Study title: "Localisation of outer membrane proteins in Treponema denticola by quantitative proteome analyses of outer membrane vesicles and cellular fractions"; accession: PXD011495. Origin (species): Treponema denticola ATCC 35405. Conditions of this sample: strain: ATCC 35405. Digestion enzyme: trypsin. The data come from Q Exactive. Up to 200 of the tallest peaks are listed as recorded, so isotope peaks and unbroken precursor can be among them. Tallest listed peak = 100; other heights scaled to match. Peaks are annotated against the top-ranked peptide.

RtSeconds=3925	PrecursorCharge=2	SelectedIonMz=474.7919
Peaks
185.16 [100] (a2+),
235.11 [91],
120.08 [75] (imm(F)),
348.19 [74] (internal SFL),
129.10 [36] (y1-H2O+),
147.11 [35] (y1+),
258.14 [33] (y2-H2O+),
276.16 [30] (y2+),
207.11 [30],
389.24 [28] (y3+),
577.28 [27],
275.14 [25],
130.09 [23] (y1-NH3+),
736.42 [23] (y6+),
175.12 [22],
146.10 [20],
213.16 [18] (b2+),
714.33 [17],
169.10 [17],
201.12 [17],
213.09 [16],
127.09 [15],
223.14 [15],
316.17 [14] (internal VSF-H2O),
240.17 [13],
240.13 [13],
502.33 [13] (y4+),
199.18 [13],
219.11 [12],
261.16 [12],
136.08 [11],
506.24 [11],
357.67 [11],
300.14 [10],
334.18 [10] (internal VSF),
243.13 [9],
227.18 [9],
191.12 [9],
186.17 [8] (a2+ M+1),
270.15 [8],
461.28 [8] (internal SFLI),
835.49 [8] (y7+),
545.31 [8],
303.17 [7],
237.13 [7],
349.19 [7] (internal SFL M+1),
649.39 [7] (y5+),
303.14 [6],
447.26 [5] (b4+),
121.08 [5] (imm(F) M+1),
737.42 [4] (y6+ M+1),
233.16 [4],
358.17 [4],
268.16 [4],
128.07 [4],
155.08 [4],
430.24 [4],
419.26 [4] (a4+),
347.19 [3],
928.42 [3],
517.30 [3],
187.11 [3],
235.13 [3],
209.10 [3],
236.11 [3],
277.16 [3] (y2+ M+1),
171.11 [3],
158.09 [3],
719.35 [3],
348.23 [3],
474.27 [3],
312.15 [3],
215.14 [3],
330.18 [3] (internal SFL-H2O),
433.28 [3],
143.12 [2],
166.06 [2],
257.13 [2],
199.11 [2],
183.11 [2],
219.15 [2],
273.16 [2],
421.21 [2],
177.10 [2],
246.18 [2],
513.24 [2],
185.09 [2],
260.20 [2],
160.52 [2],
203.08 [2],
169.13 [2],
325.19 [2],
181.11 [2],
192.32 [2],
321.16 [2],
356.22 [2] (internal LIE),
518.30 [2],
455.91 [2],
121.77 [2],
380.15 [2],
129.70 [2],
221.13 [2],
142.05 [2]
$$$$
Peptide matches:
1) IVSFLIEK	99%
Molecular formula: C46H77N9O12
Backbone bonds with an ion: 7 of 7
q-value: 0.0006
Protein: Ankyrin repeat protein (TDE_0502, Q73QE1)
Position in protein: 120-127